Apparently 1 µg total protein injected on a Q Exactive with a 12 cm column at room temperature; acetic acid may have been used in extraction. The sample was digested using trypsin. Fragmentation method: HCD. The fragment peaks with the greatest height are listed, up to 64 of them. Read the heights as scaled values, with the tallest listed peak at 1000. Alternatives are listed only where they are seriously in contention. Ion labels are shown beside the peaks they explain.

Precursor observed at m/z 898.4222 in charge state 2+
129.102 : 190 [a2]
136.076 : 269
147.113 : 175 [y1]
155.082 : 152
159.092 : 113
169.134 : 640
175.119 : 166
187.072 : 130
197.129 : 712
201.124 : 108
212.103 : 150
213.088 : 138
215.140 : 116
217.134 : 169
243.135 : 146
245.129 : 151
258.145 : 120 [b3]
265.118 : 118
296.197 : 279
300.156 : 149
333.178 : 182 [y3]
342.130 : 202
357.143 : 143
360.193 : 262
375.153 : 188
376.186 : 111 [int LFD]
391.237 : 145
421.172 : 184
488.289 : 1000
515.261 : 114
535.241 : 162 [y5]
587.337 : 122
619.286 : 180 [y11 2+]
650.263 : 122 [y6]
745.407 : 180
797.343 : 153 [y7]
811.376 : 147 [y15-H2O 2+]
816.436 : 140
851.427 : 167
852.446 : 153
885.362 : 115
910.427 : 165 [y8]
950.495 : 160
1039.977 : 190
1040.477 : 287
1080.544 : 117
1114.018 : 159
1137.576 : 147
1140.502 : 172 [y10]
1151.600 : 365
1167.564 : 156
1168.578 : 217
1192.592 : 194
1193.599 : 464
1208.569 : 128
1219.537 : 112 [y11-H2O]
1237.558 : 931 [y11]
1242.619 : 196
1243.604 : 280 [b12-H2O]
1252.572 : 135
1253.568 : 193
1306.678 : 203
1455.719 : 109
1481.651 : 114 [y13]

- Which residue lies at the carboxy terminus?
  K (lysine).

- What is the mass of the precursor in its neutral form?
  M = (m/z − 1.00728) × 2 = 1794.830 Da.

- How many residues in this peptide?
  A total of 17 residues.

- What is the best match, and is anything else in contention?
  {"VGTGPFPTELFDSDGEK": "99%"}

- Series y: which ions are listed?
  y1, y3, y5, y6, y7, y8, y10, y11 and y13.

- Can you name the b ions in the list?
  b3.

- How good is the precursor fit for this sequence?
  m/z calculated: 898.4229. Resulting error: -0.8 ppm.

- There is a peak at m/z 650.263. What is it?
  The m/z 650.263 peak is y6, meaning the last 6 residues (DSDGEK), charge 1+.